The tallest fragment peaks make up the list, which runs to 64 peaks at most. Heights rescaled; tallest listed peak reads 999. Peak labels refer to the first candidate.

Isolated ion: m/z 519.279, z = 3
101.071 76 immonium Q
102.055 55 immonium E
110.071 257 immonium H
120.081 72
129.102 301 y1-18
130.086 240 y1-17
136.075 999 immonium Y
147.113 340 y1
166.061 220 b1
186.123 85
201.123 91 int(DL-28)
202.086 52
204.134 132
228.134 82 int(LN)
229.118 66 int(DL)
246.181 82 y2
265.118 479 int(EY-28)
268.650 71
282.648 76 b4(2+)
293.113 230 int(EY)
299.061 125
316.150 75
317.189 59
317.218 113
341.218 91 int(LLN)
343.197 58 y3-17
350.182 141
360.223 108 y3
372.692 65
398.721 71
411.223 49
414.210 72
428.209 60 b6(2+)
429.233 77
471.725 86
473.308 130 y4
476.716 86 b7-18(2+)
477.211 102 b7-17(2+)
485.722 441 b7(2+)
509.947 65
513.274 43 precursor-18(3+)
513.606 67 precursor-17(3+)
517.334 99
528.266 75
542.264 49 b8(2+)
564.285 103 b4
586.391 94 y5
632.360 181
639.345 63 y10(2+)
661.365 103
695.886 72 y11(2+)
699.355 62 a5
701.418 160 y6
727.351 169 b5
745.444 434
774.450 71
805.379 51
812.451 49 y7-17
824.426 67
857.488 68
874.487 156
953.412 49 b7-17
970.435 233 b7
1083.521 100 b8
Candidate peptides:
- (fo)-HLREYQDLLNVK | 85%
Chemical formula: C69H110N20O21
Backbone bonds with an ion: 10 of 11
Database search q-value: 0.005
Neutral mass: 1554.815 Da
Order taken from the database: R3-E4

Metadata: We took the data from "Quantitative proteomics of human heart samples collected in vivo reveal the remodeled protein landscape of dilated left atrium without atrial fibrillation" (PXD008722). Species of origin: Homo sapiens. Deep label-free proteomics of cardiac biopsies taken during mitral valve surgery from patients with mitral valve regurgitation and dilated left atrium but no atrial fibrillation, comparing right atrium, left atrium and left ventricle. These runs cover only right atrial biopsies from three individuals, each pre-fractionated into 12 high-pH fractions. Sample details: material: right atrium biopsy; clinical group: mitral valve regurgitation; fraction: 11. Peptides were produced with trypsin as the protease. Instrument: Q Exactive; fragmentation: HCD.